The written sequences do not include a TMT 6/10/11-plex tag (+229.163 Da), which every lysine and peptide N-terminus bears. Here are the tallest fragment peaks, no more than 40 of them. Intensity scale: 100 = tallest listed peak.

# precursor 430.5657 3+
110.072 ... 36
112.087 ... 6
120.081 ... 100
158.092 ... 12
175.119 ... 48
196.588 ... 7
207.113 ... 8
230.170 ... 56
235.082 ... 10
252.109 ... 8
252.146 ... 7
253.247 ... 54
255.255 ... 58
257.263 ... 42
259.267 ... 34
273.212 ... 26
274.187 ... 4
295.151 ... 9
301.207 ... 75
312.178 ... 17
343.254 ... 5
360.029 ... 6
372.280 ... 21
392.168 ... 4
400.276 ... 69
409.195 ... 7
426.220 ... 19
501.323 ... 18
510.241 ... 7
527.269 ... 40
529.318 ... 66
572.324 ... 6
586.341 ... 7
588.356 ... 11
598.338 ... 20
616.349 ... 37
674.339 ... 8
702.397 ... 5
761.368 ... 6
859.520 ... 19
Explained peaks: [(110.072, "immonium H"), (112.087, "immonium R-NH3"), (120.081, "immonium F"), (158.092, "y1-NH3"), (175.119, "y1"), (230.170, "whole tag"), (252.109, "internal NH"), (273.212, "a1"), (295.151, "y2-NH3"), (301.207, "b1"), (312.178, "y2"), (372.280, "a2"), (400.276, "b2"), (409.195, "y3-NH3"), (426.220, "y3"), (501.323, "a3"), (510.241, "y4-NH3"), (527.269, "y4"), (529.318, "b3"), (588.356, "a4"), (598.338, "b4-H2O"), (616.349, "b4"), (674.339, "y5"), (761.368, "y6")]
Possible peptides:
  AVESFTNHR	0.99
PTMs: only the fixed ones; Calculated mass: 1288.6727 Da; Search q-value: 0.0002; Measured neutral mass: 1288.675 Da; Residues the ladder does not order: none

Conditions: Organism(s): Lathyrus oleraceus subsp. oleraceus. Proteolysis was carried out with trypsin. Source instrument: Q Exactive.